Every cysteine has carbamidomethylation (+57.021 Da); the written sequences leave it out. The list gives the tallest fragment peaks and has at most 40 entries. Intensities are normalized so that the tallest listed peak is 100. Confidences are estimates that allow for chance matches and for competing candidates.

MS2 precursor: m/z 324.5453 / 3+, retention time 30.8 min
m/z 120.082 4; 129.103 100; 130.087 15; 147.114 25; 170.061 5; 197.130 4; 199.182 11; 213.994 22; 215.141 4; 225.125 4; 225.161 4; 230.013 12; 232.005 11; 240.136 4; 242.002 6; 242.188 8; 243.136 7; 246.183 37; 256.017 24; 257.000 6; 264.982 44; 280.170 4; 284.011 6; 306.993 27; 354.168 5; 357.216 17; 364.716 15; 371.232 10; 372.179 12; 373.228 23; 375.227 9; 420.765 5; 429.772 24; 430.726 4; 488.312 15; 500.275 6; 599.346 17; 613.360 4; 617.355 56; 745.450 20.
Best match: ILKEIEVK
Confidence: 0.99
Also possible: nothing close
Formula: C45H82N10O13
Calculated mass: 970.6063 Da
Precursor error: +8.0 ppm
Intensity explained: 70%
Source protein: THO complex subunit 5 (THOC5, Q13769)
Position in protein: 215-222
Protein's organism: Homo sapiens
Measured neutral mass: 970.614 Da
Order not fixed by the main ion series: none
Ion assignments:
m/z 120.082 4 <unknown>; 129.103 100 <y1-H2O>; 130.087 15 <y1-NH3>; 147.114 25 <y1>; 170.061 5 <unknown>; 197.130 4 <unknown>; 199.182 11 <a2>; 213.994 22 <unknown>; 215.141 4 <internal-EI-CO>; 225.125 4 <internal-EI-H2O>; 225.161 4 <unknown>; 230.013 12 <unknown>; 232.005 11 <unknown>; 240.136 4 <unknown>; 242.002 6 <unknown>; 242.188 8 <internal-LK>; 243.136 7 <internal-EI>; 246.183 37 <y2>; 256.017 24 <unknown>; 257.000 6 <unknown>; 264.982 44 <unknown>; 280.170 4 <unknown>; 284.011 6 <unknown>; 306.993 27 <unknown>; 354.168 5 <internal-EIE-H2O>; 357.216 17 <y3-H2O>; 364.716 15 <y6-NH3++>; 371.232 10 <internal-LKE>; 372.179 12 <internal-EIE>; 373.228 23 <y6++>; 375.227 9 <y3>; 420.765 5 <y7-H2O++>; 429.772 24 <y7++>; 430.726 4 <unknown>; 488.312 15 <y4>; 500.275 6 <internal-KEIE>; 599.346 17 <y5-H2O>; 613.360 4 <unknown>; 617.355 56 <y5>; 745.450 20 <y6>.

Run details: This one is from Homo sapiens. Digestion of the proteins employed trypsin. For these spectra the fragmentation method was HCD.